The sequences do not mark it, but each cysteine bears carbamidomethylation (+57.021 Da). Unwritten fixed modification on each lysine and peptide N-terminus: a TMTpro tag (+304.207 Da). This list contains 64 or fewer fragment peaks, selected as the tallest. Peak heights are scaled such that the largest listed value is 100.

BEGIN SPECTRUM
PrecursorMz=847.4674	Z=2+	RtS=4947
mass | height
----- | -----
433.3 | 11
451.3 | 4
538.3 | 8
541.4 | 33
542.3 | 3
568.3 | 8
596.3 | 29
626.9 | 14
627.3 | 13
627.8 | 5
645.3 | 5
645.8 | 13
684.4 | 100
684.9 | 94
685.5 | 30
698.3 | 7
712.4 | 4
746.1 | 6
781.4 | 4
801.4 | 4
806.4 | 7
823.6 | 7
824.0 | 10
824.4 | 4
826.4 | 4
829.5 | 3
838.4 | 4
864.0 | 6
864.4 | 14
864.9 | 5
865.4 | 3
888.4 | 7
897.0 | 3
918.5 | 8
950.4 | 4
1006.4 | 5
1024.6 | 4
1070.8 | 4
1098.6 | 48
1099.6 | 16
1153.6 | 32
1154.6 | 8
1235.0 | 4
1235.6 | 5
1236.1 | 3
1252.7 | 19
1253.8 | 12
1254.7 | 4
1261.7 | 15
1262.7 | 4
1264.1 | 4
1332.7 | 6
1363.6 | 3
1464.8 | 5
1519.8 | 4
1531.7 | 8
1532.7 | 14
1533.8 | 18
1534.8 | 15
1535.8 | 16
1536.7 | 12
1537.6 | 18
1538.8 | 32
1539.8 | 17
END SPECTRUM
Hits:
* GAYPLSMEPIGVR: 0.99
Modified residues: only the fixed ones; Elemental formula: C70[13C]7H125N17[15N]2O21S; Intensity explained: 29%; Backbone bonds with an ion: 9 of 12; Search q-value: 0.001; Precursor neutral mass: 1692.920 Da
Labelled peaks: 541.4 (y5), 801.4 (y7 +ME), 888.4 (y8 +S), 1098.6 (y10 +PL), 1261.7 (y11 +Y), 1332.7 (y12 +A), 433.3 (b2 +GA), 596.3 (b3 +Y), 806.4 (b5 +PL), 1024.6 (b7 +SM), 1153.6 (b8 +E), 1363.6 (b10 +PI), 1519.8 (b12 +GV), 1006.4 (b7-H2O), 568.3 (a3), 542.3 (y5 isotope), 1099.6 (y10 isotope), 1154.6 (b8 isotope), 1262.7 (y11 isotope)

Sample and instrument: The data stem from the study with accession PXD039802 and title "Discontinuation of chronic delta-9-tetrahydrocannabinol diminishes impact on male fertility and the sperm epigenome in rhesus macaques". Taxonomy: Macaca mulatta. Sample conditions: run type: fraction series; material: seminal fluid; mixed conditions: pre-THC, moderate THC, heavy THC and post-discontinuation samples plus pooled reference. Protease: trypsin. Spectra were acquired on Orbitrap Fusion. Fragments were measured at unit resolution, so match them within 0.5 m/z.